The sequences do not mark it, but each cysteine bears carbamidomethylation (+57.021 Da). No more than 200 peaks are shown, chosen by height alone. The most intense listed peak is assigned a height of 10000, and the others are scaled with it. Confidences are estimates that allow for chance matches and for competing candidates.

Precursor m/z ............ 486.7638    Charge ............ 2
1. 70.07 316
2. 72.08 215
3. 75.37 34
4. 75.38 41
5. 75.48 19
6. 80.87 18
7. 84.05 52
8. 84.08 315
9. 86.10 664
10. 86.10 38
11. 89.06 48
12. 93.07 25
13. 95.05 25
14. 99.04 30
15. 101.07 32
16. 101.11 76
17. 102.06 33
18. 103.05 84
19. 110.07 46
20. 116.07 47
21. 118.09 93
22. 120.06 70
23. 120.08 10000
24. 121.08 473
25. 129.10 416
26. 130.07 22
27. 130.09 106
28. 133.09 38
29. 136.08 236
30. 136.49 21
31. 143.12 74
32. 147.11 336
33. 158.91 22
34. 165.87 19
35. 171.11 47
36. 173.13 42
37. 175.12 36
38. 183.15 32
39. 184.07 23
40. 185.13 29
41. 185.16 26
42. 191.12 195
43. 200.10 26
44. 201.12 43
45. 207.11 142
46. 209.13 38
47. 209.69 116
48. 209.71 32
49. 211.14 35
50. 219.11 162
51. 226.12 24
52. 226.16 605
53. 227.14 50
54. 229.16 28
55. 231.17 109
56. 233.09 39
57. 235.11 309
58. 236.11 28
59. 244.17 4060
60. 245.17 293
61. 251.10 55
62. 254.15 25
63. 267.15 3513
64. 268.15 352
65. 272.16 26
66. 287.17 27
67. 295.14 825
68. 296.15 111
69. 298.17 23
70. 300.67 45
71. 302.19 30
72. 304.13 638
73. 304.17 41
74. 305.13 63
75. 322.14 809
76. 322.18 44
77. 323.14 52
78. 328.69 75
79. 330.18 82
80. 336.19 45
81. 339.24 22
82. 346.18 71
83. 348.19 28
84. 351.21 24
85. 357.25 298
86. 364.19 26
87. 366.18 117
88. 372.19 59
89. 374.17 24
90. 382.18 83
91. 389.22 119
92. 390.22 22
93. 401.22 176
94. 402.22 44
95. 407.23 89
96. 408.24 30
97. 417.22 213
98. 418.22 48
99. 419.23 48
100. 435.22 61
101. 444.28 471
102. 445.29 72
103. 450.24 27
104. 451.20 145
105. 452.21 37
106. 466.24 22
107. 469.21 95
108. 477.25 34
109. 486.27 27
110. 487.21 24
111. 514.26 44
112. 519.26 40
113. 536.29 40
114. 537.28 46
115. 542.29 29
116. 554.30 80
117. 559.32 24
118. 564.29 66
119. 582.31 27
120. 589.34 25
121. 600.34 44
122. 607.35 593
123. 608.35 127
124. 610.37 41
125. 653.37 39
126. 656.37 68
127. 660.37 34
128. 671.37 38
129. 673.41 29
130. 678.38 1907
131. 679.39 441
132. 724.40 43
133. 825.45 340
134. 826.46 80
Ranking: {"FFAYSLPK": 0.99}
Mods: none; Molecular formula: C50H69N9O11; Explained intensity: 88%; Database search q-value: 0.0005; Observed mass: 971.513 Da; Order not fixed by the main ion series: none
Peak assignments: 70.07: P immonium; 84.08: K-NH3 immonium; 86.10: L/I immonium; 101.11: K immonium; 120.08: F immonium; 121.08: F immonium+i; 129.10: y1-H2O; 130.09: y1-NH3; 136.08: Y immonium; 147.11: y1; 173.13: int. SL-CO; 183.15: int. LP-CO; 191.12: int. FA-CO; 201.12: int. SL; 207.11: int. AY-CO; 211.14: int. LP; 219.11: int. FA; 226.16: y2-H2O; 227.14: y2-NH3; 233.09: int. YS-H2O; 235.11: int. AY; 236.11: int. AY+i; 244.17: y2; 245.17: y2+i; 251.10: int. YS; 267.15: a2; 268.15: a2+i; 295.14: b2; 296.15: b2+i; 298.17: int. SLP; 304.13: int. AYS-H2O; 305.13: int. AYS-H2O+i; 322.14: int. AYS; 323.14: int. AYS+i; 339.24: y3-H2O; 346.18: int. YSL-H2O; 357.25: y3; 364.19: int. YSL; 366.18: b3; 382.18: int. FAY; 435.22: int. AYSL; 444.28: y4; 445.29: y4+i; 469.21: int. FAYS; 589.34: y5-H2O; 607.35: y5; 608.35: y5+i; 660.37: y6-H2O; 678.38: y6; 679.39: y6+i; 825.45: y7; 826.46: y7+i

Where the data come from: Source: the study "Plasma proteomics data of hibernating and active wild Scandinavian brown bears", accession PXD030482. The material is from Ursus arctos arctos. Digestion of the proteins employed trypsin. Instrument: Q Exactive HF (fragmentation by HCD).